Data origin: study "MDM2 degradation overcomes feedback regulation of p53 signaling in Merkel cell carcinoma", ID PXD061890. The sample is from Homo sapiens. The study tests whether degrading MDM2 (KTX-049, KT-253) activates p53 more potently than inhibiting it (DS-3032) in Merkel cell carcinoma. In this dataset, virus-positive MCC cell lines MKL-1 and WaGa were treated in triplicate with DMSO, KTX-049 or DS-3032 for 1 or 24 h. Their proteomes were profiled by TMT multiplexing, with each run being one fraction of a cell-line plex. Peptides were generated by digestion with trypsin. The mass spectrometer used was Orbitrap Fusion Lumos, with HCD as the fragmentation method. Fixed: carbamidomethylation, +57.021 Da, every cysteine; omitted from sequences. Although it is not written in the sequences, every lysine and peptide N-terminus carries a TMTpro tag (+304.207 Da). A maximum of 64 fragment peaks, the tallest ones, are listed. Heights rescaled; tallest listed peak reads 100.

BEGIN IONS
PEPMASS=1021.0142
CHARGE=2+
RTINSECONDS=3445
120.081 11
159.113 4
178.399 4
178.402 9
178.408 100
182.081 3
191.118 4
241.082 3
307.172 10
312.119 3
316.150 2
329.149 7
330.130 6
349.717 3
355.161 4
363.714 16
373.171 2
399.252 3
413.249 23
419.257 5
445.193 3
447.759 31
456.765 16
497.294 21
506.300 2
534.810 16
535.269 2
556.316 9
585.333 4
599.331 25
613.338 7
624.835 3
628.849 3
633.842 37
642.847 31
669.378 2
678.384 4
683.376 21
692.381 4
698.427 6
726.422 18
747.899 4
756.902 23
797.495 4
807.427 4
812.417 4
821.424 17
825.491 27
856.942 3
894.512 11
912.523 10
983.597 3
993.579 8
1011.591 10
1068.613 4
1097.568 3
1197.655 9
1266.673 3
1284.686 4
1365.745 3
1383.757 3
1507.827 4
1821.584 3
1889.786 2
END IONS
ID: NHGLVSVGESVEEAFY
Confidence: secure, 99%
PTMs: only the fixed ones
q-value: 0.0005
From protein: Alpha-adducin (ADD1, P35611)
Organism: Homo sapiens
Stretches of unproven order: none
Fragment ions: 633.842 (b10-H2O 2+); 642.847 (b10 2+); 825.491 (b5); 599.331 (b9 2+); 756.902 (b12 2+); 683.376 (b11-H2O 2+); 726.422 (b4); 821.424 (b13 2+); 534.810 (b8 2+); 894.512 (b6-H2O); 120.081 (immonium F); 912.523 (b6); 1011.591 (b7); 556.316 (b2); 1197.655 (b9); 993.579 (b7-H2O); 613.338 (b3); 329.149 (y2); 698.427 (a4); 330.130 (internal-EEA); 419.257 (b1); 692.381 (b11 2+); 1284.686 (b10); 1068.613 (b8); 797.495 (a5); 812.417 (b13-H2O 2+); 747.899 (b12-H2O 2+); 1266.673 (b10-H2O); 983.597 (a7); 445.193 (internal-ESVE); 182.081 (y1); 312.119 (internal-EEA-H2O); 856.942 (b14 2+); 1365.745 (b11-H2O); 1383.757 (b11); 373.171 (internal-SVGE); 316.150 (internal-ESV)